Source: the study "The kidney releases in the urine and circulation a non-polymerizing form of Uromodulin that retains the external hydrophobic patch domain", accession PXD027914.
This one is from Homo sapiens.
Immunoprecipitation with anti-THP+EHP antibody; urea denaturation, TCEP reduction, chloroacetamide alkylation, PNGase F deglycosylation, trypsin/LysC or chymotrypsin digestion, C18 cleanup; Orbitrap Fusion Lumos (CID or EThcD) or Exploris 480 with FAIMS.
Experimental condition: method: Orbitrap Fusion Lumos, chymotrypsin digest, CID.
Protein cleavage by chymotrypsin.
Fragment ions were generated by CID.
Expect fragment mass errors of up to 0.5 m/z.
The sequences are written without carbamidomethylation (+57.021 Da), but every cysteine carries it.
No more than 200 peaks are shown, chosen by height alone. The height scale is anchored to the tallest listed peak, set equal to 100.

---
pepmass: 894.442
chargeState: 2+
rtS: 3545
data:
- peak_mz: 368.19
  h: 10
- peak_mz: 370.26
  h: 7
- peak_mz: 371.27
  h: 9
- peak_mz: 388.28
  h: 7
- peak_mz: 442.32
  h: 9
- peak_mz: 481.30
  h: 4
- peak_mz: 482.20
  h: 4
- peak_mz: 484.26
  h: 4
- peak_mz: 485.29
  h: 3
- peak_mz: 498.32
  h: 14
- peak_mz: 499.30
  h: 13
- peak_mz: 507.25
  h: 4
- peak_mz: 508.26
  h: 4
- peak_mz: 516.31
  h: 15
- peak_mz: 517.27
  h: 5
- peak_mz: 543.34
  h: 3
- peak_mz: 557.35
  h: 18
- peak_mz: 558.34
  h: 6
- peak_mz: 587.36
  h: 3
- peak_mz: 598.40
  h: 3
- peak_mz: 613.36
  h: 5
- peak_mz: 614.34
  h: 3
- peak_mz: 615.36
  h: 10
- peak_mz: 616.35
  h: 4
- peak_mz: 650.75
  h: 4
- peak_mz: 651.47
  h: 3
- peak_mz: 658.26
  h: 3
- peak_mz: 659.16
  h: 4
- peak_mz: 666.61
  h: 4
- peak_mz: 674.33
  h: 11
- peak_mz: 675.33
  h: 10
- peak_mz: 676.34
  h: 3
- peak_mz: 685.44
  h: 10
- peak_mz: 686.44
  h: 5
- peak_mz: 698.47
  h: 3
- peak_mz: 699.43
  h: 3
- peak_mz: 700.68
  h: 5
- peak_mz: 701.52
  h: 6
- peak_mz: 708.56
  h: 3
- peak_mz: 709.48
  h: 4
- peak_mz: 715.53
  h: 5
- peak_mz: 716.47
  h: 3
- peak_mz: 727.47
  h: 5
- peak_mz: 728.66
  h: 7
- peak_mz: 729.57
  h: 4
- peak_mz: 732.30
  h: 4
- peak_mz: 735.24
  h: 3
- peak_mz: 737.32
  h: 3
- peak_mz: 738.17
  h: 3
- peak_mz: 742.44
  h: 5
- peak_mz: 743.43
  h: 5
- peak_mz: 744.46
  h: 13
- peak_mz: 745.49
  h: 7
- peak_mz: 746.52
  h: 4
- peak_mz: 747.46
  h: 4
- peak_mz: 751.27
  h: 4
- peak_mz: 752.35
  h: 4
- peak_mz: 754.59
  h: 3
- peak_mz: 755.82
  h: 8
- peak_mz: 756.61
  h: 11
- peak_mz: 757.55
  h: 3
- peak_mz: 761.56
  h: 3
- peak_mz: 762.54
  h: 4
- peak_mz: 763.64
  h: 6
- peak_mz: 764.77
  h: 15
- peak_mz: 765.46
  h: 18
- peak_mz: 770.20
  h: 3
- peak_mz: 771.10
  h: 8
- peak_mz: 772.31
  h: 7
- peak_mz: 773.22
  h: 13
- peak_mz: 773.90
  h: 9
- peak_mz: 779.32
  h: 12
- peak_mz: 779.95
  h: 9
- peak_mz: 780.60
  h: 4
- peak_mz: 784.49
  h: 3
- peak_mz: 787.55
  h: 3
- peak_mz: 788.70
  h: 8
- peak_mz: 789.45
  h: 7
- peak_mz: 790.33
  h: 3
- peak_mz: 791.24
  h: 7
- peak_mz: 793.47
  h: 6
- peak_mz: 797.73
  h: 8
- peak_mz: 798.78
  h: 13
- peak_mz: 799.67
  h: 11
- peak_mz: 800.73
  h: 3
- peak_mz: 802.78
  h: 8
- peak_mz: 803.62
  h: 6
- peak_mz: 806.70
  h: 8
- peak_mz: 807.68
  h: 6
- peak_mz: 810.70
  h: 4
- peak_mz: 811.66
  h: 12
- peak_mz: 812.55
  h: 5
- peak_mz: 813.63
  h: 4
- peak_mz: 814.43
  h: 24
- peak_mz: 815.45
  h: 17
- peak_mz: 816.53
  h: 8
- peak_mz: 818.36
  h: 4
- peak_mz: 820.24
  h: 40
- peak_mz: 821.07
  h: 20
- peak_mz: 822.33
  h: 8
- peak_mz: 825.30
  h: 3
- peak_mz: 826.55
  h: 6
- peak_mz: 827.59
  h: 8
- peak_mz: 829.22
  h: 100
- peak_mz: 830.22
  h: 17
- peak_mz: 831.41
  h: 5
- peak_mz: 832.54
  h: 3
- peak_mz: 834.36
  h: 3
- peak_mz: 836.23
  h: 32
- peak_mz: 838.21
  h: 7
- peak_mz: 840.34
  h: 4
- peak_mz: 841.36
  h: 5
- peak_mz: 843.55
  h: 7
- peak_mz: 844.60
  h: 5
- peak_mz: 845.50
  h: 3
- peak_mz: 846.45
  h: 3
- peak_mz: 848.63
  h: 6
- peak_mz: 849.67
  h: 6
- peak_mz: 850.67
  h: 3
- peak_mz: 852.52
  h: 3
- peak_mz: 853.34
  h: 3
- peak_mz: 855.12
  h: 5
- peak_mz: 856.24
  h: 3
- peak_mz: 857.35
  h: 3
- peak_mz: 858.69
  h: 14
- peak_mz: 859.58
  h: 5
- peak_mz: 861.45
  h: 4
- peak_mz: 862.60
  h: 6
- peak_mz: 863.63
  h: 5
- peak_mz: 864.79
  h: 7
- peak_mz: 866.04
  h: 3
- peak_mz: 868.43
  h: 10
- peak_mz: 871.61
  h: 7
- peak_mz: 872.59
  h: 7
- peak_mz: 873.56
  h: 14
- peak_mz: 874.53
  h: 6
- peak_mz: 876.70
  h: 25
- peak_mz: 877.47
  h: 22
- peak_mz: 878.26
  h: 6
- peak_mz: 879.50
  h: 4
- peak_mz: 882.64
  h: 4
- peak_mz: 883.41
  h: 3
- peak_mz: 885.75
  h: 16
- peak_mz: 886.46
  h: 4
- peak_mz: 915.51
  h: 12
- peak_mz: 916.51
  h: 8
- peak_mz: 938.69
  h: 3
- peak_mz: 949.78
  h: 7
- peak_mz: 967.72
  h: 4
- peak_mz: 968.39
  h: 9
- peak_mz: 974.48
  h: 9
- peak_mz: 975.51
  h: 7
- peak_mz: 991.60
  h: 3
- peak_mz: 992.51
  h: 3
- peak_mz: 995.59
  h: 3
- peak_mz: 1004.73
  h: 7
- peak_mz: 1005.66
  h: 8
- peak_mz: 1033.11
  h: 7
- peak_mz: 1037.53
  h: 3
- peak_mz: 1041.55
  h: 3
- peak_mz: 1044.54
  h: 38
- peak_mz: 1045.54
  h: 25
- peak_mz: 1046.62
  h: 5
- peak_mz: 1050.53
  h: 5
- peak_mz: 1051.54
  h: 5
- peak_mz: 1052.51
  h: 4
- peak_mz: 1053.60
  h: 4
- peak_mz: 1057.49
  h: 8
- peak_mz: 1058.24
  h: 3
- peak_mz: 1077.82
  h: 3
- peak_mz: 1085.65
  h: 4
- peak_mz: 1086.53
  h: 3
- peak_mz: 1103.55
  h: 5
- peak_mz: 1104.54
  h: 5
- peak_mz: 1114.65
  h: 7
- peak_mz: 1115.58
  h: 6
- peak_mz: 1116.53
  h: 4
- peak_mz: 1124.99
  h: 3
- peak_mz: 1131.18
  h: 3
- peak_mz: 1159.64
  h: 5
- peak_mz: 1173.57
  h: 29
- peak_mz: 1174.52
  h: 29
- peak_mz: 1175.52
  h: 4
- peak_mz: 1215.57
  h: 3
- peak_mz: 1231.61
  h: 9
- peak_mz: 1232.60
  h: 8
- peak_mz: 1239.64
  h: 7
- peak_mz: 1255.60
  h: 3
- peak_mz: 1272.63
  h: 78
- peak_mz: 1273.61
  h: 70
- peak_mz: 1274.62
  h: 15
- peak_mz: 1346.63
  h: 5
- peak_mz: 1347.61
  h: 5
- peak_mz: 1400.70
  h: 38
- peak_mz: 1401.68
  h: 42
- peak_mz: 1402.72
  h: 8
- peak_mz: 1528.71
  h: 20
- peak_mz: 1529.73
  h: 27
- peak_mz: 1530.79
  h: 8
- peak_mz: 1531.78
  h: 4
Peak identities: 829.22: b14^2, 1272.63: b11, 1273.61: b11 isotope, 1044.54: b9, 1400.70: b12, 1173.57: b10, 1045.54: b9 isotope, 814.43: b7, 1528.71: b13, 557.35: b5, 885.75: precursor-18^2, 516.31: y4, 873.56: y7, 498.32: y4-18, 744.46: y6, 915.51: b8, 685.44: b6, 615.36: y5, 974.48: y8, 442.32: b4, 371.27: y3-17, 1231.61: y10, 916.51: b8 isotope, 1530.79: y13, 1232.60: y10 isotope, 975.51: y8 isotope, 370.26: y3-18, 388.28: y3, 745.49: y6 isotope, 558.34: b5 isotope, 874.53: y7 isotope, 1346.63: y11, 517.27: y4 isotope, 686.44: b6 isotope, 1103.55: y9, 1347.61: y11 isotope, 616.35: y5 isotope, 1531.78: y13 isotope, 1255.60: b11-17
Matches:
1) TRAIDQETEEVQQQL (99%)
Mods: none; Formula: C73H122N22O30; Theoretical neutral mass: 1786.8697 Da; Share of listed intensity explained: 38%; Taxon: Homo sapiens; Neutral mass: 1786.869 Da; Order taken from the database: T1-R2, A3-I4